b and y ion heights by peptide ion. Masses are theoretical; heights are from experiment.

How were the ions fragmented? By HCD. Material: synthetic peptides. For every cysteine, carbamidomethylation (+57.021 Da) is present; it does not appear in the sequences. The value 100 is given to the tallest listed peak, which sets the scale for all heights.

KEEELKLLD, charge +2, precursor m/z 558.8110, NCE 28
134.04 ... 5 y1
247.13 ... 59 y2
258.14 ... 8 b2
360.21 ... 10 y3
379.21 ... 3 b6²⁺
387.19 ... 7 b3
435.75 ... 48 b7²⁺
488.31 ... 15 y4
492.29 ... 100 b8²⁺
494.76 ... 1 y8²⁺
516.23 ... 8 b4
601.39 ... 9 y5
629.31 ... 27 b5
730.43 ... 6 y6
757.41 ... 33 b6
859.48 ... 20 y7
870.49 ... 35 b7
983.58 ... 2 b8
988.52 ... 23 y8

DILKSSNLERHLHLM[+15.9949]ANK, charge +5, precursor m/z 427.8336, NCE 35
131.08 ... 5 y2²⁺
147.11 ... 92 y1
229.12 ... 35 b2
261.16 ... 22 y2
296.66 ... 7 y5²⁺
332.19 ... 20 y3
365.19 ... 17 y6²⁺
379.21 ... 6 y9³⁺
421.73 ... 10 y7²⁺
422.22 ... 15 y10³⁺
436.25 ... 4 b8²⁺
459.92 ... 11 y11³⁺
479.23 ... 19 y4
490.26 ... 7 y8²⁺
497.93 ... 10 y12³⁺
500.77 ... 4 b9²⁺
526.94 ... 15 y13³⁺
555.95 ... 100 y14³⁺
568.31 ... 9 y9²⁺
592.31 ... 26 y5
598.65 ... 37 y15³⁺
636.35 ... 10 y16³⁺
644.36 ... 10 b6
689.37 ... 9 y11²⁺
729.37 ... 20 y6
746.40 ... 16 y12²⁺
758.40 ... 9 b7
789.91 ... 5 y13²⁺
833.43 ... 18 y14²⁺

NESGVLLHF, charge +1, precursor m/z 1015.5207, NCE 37
244.09 ... 49 b2
303.15 ... 100 y2
331.12 ... 9 b3
388.15 ... 33 b4
416.23 ... 11 y3
487.21 ... 27 b5
529.31 ... 3 y4
600.30 ... 7 b6
685.40 ... 2 y6
713.38 ... 1 b7
772.44 ... 1 y7

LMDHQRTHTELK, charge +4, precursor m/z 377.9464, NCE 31
147.11 ... 100 y1
245.13 ... 6 b2
260.20 ... 57 y2
338.19 ... 5 y8³⁺
374.18 ... 13 b9³⁺
383.88 ... 54 y9³⁺
389.24 ... 6 y3
422.22 ... 50 y10³⁺
441.72 ... 6 b7²⁺
442.75 ... 8 y7²⁺
465.90 ... 30 y11³⁺
490.29 ... 11 y4
506.78 ... 37 y8²⁺
510.25 ... 27 b8²⁺
575.31 ... 59 y9²⁺
625.29 ... 19 b10²⁺
632.82 ... 31 y10²⁺

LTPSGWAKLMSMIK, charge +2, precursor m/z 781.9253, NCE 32
147.11 ... 15 y1
215.14 ... 6 b2
260.20 ... 7 y2
456.25 ... 7 b5
582.82 ... 11 y10²⁺
626.33 ... 14 y11²⁺
674.86 ... 100 y12²⁺
722.39 ... 6 y6
725.38 ... 14 y13²⁺
921.53 ... 14 y8
1164.63 ... 8 y10
1251.66 ... 6 y11
1348.71 ... 24 y12

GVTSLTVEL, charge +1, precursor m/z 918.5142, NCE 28
157.10 ... 12 b2
258.14 ... 40 b3
261.14 ... 31 y2
345.18 ... 26 b4
360.21 ... 11 y3
458.26 ... 57 b5
461.26 ... 23 y4
559.31 ... 100 b6
574.34 ... 16 y5
658.38 ... 49 b7
787.42 ... 34 b8